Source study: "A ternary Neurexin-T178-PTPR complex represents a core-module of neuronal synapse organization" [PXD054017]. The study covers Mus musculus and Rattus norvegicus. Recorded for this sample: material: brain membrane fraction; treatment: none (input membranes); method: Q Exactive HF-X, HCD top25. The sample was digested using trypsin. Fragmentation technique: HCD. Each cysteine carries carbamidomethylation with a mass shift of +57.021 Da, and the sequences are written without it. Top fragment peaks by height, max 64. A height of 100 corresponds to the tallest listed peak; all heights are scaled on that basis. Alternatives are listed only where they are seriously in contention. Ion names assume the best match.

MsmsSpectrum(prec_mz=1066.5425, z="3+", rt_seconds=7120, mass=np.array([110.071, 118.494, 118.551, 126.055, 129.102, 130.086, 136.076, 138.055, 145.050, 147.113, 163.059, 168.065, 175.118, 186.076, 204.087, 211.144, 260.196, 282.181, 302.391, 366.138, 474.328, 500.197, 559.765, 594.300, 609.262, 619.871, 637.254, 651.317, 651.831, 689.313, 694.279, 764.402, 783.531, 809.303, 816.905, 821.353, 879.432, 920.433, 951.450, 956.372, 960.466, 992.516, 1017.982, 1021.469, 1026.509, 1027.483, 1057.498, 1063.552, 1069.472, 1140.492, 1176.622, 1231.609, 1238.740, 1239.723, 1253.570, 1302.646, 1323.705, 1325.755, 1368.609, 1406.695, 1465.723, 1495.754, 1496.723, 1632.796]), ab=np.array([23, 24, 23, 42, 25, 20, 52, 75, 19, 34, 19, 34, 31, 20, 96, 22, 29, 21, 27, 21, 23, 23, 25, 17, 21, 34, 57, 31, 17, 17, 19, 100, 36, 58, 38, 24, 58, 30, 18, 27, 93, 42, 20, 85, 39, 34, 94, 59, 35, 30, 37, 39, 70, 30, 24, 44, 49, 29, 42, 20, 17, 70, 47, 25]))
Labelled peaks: 147.113 = y1 +K, 260.196 = y2 +I, 474.328 = y4 +TL, 783.531 = y7 +PLV, 1238.740 = y11, 619.871 = y11 2+, 1325.755 = y12 +S, 821.353 = b7, 920.433 = b8 +V, 1021.469 = b9 +T, 559.765 = b10 2+ +P, 1231.609 = b11 +I, 1302.646 = b12 +A, 651.831 = b12 2+, 1465.723 = b13 +Y, 129.102 = y1-H2O, 130.086 = y1-NH3, 689.313 = b6-NH3, 282.181 = int(PIA), 136.076 = Imm-Y, 1239.723 = y11 iso1
Assignment: SRPAMYDVTPIAYEDYSPDDKPLVTLIK
Reliability: 0.90
Share of listed intensity explained: 29%
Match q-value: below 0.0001
Order taken from the database: S1-D7, E14-Y16, P18-K21, P22-V24, T25-L26